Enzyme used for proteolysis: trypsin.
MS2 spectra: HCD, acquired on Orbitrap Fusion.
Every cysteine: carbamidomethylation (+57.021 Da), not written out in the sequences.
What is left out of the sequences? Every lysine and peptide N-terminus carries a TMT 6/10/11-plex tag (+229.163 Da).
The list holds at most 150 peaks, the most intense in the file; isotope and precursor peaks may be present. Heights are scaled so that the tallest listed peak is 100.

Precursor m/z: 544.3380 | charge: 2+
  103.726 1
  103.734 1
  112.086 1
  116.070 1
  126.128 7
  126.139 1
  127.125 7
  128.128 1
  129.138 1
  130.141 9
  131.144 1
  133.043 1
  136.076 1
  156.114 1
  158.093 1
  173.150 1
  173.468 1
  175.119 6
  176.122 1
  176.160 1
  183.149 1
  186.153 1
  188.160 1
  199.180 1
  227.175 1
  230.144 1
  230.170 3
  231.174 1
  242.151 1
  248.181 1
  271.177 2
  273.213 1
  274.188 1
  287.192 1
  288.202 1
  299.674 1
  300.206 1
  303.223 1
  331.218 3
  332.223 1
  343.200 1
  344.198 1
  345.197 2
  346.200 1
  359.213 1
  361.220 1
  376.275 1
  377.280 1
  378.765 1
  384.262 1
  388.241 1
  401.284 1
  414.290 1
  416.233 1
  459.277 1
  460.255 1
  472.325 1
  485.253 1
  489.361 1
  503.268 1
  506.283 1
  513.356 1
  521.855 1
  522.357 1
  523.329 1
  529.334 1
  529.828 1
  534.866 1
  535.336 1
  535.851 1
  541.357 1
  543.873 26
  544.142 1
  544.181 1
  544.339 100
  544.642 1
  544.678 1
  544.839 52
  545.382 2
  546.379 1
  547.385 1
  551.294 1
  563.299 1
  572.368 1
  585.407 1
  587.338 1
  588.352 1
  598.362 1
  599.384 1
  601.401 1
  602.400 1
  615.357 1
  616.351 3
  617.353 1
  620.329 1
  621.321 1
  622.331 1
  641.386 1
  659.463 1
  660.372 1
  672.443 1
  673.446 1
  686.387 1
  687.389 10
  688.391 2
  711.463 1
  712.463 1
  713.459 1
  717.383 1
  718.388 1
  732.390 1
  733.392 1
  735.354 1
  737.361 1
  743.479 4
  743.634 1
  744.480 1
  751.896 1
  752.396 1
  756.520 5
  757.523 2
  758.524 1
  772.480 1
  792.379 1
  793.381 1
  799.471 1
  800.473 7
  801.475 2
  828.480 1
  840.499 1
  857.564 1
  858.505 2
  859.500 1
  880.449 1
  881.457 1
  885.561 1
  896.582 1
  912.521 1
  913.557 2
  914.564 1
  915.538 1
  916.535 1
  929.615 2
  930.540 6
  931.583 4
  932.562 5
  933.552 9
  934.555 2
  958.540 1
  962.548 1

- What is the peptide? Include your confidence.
  DASIAIIR
Confidence: 99%
Not ruled out: none

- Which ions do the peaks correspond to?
  - imm(R-17), 112.086
- tag reporter, 126.128
- tag reporter, 127.125
- tag reporter, 128.128
- tag reporter, 129.138
- tag reporter, 130.141
- tag reporter, 131.144
- y1-17, 158.093
- y1, 175.119
- y1 M+1, 176.122
- intact tag, 230.170
- intact tag M+1, 231.174
- y2-17, 271.177
- y2, 288.202
- ASIA internal, 343.200
- b1, 345.197
- b1 M+1, 346.200
- y3-17, 384.262
- a2, 388.241
- y3, 401.284
- b2, 416.233
- y4, 472.325
- b3-18, 485.253
- b3, 503.268
- prec-18^2, 535.336
- prec^2, 544.339
- prec^2 M+1, 544.839
- y5, 585.407
- b4, 616.351
- b4 M+1, 617.353
- y6, 672.443
- y6 M+1, 673.446
- b5, 687.389
- b5 M+1, 688.391
- y7, 743.479
- y7 M+1, 744.480
- a6, 772.480
- b6, 800.473
- b6 M+1, 801.475
- a7, 885.561
- b7, 913.557
- b7 M+1, 914.564